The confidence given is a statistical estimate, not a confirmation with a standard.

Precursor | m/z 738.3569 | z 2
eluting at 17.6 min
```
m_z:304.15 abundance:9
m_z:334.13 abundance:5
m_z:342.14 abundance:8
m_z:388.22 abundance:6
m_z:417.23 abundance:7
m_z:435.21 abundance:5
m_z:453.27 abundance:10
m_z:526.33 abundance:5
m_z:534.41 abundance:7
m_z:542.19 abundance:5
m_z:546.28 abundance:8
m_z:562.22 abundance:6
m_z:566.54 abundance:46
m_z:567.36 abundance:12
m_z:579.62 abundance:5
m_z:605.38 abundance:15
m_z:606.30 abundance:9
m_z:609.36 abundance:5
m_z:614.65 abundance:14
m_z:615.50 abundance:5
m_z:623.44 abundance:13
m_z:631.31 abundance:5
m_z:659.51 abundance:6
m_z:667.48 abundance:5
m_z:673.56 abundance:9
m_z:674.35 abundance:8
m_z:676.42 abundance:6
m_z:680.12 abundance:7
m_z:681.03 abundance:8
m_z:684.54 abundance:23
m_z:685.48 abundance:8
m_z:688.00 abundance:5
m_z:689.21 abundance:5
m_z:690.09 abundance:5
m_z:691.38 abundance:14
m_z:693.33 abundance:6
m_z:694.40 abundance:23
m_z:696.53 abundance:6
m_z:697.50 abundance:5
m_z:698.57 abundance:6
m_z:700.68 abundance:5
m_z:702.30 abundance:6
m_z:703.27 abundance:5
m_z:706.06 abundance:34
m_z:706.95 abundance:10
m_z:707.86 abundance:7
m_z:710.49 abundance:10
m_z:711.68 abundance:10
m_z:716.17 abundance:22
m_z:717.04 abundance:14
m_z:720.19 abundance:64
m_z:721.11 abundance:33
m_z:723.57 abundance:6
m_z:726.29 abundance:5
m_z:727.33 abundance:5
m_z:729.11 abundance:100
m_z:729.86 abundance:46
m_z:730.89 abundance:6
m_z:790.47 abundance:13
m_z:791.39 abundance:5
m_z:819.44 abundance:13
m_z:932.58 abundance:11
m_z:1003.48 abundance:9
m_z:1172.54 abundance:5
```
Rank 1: ETQNALKEEEER
Confidence: secure, 99%
Mods: none
Formula: C59H98N18O26
Monoisotopic mass: 1474.6900 Da
Matched intensity: 24%
Bond coverage: 7 of 11
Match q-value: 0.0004
Neutral mass: 1474.699 Da
Order taken from the database: E1-T2, Q3-N4, E11-R12
Identified fragments: 729.11 precursor-H2O++, 691.38 y5+, 819.44 y6+, 623.44 y10++, 932.58 y7+, 1003.48 y8+, 304.15 y2+, 342.14 b3-NH3+, 562.22 y4+, 1172.54 b10+, 526.33 b5-H2O+

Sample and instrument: MS/MS on Orbitrap Fusion ETD, fragmentation by CID. Fragment tolerance: 0.5 m/z. These are synthetic peptides, not a digest.